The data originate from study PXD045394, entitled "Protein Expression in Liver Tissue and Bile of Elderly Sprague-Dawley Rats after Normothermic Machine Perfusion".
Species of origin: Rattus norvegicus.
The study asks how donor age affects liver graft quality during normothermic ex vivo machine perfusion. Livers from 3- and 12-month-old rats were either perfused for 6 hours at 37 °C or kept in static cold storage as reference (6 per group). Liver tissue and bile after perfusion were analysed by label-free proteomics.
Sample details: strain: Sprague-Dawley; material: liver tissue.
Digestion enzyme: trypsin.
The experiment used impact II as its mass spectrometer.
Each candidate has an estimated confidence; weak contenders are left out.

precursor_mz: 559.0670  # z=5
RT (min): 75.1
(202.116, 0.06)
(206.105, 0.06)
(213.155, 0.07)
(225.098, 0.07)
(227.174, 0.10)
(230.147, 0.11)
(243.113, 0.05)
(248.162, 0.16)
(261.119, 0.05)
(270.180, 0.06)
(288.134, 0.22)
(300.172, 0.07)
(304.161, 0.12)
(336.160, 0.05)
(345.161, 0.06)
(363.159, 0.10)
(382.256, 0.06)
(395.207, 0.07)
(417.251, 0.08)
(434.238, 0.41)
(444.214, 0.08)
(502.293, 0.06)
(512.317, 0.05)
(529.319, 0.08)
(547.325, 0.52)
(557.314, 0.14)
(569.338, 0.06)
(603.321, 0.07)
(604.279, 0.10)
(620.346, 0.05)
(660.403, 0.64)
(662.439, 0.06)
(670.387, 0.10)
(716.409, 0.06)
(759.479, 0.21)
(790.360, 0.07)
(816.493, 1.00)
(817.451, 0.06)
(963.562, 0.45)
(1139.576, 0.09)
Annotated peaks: y(4) = 604.279; y(5) +W = 790.360; y(8) +IHV = 1139.576
Proposed peptides:
1. DGFNPAHVEAGLYGSHIHVWDWQR	tentative